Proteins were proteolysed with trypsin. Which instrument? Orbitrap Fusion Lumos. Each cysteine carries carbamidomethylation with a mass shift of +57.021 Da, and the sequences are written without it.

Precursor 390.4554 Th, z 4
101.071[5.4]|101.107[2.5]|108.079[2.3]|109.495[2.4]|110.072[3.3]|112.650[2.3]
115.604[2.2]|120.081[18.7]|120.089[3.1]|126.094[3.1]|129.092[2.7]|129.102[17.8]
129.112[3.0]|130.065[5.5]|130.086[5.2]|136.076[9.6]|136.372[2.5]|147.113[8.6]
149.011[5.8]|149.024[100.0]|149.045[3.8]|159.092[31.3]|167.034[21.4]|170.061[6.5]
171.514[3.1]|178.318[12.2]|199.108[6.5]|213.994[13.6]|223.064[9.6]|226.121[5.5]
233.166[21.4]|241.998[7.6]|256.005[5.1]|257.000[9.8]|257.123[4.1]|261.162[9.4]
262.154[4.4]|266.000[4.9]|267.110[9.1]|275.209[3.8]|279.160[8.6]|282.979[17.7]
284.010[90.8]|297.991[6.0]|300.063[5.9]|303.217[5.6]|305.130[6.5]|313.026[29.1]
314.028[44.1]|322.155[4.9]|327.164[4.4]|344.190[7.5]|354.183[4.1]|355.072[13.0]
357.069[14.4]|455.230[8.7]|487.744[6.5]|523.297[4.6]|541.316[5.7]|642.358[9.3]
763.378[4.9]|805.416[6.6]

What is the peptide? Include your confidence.
TPQQLWYTHEKK, probability 99%

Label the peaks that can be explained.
{"Q immonium": 101.07, "K immonium": 101.11, "H immonium": 110.07, "y1-H2O": 129.10, "y1-NH3": 130.09, "Y immonium": 136.08, "y1": 147.11, "W immonium": 159.09, "b2": 199.11, "y4-H2O^2+": 262.15, "y2": 275.21, "b3": 327.16, "b4": 455.23, "y7-NH3^2+": 487.74, "y4-H2O": 523.30, "y4": 541.32, "y5": 642.36, "y6": 805.42}

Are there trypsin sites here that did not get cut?
Uncut after K11; total 1.